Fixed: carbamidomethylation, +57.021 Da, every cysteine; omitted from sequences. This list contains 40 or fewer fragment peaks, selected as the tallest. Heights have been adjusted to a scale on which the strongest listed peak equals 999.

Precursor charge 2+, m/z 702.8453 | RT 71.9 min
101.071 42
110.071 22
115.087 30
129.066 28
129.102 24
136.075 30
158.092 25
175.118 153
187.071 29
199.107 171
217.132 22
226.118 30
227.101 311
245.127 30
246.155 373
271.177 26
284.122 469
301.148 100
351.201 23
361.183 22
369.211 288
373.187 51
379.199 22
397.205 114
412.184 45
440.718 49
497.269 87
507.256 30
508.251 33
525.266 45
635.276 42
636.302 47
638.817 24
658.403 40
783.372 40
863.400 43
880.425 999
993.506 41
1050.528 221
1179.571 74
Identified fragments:
101.071 a2
129.066 b2
158.092 y1-NH3
175.118 y1
187.071 int EG
199.107 int PE-CO
217.132 int PF-CO
226.118 b3
227.101 int PE
245.127 int PF
246.155 y2
284.122 int PEG
361.183 y3
373.187 int PFQ
397.205 int PEGL
412.184 b5
440.718 y7^2
497.269 y8^2
507.256 b6-H2O
508.251 y4
525.266 b6
635.276 int PFQFD
636.302 y5
638.817 y11^2
783.372 y6
863.400 y7-NH3
880.425 y7
993.506 y8
1050.528 y9
1179.571 y10
Leading candidate: GAPEGLPFQFDAR
Posterior probability: 99%
Precursor error: -5.2 ppm; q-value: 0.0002; Neutral mass: 1403.676 Da

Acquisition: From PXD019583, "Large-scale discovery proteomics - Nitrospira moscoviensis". The sample was obtained from Nitrospira moscoviensis. Sample conditions: run type: fraction series; strain: M-1; genome: NZ_CP011801.1; material: cells; medium: NOB mineral salts medium with nitrite; setting: membrane bioreactor, steady state; extract: soluble protein fraction, high pH reversed-phase fractionated; fraction: high pH fraction 5. Protease for the digest: trypsin. Measured on Q Exactive.